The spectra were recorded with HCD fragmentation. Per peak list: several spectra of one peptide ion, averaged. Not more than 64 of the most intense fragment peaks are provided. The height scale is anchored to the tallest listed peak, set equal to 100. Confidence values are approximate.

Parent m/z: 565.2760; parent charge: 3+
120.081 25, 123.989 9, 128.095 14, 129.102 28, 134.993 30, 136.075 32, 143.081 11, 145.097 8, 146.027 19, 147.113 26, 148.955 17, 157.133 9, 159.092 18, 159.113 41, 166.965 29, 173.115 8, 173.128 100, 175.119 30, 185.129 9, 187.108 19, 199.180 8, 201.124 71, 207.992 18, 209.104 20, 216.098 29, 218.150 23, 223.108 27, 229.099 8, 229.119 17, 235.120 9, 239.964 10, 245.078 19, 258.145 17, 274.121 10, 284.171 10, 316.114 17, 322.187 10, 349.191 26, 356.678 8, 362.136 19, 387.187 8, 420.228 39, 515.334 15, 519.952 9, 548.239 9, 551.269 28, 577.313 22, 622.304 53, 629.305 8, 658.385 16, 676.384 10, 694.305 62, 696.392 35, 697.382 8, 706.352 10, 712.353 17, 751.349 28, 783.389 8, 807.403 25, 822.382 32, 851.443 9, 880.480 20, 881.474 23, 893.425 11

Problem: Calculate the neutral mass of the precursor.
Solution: Subtract 1.00728 from the m/z and multiply the result by 3: 1692.806 Da.

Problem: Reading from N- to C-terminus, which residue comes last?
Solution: The residue is lysine (K).

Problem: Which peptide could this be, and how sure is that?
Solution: SLLDEATAAAEAMAMAK
Probability: 0.99
Lower-ranked matches: none close

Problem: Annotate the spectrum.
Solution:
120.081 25 ?, 123.989 9 ?, 128.095 14 ?, 129.102 28 y1-H2O, 134.993 30 ?, 136.075 32 ?, 143.081 11 ?, 145.097 8 ?, 146.027 19 ?, 147.113 26 y1, 148.955 17 ?, 157.133 9 ?, 159.092 18 ?, 159.113 41 ?, 166.965 29 ?, 173.115 8 ?, 173.128 100 a2, 175.119 30 ?, 185.129 9 ?, 187.108 19 ?, 199.180 8 ?, 201.124 71 b2, 207.992 18 ?, 209.104 20 ?, 216.098 29 ?, 218.150 23 y2, 223.108 27 ?, 229.099 8 ?, 229.119 17 ?, 235.120 9 ?, 239.964 10 ?, 245.078 19 ?, 258.145 17 ?, 274.121 10 AMA internal, 284.171 10 ?, 316.114 17 DEA internal, 322.187 10 ?, 349.191 26 y3, 356.678 8 ?, 362.136 19 ?, 387.187 8 ?, 420.228 39 y4, 515.334 15 ?, 519.952 9 ?, 548.239 9 ?, 551.269 28 y5, 577.313 22 ?, 622.304 53 y6, 629.305 8 ?, 658.385 16 ?, 676.384 10 ?, 694.305 62 ?, 696.392 35 ?, 697.382 8 ?, 706.352 10 ?, 712.353 17 b7-H2O, 751.349 28 y7, 783.389 8 b8-H2O, 807.403 25 ?, 822.382 32 y8, 851.443 9 ?, 880.480 20 ?, 881.474 23 ?, 893.425 11 y9

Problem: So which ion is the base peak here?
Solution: What appears at m/z 173.128 is a2, namely the first 2 residues (SL), charge 1+, minus CO.

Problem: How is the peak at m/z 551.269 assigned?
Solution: Identity of m/z 551.269: y5 - the last 5 residues (MAMAK), charge 1+.

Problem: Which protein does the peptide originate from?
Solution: Glycine dehydrogenase (decarboxylating) (gcvP, P33195), residues 146 to 162.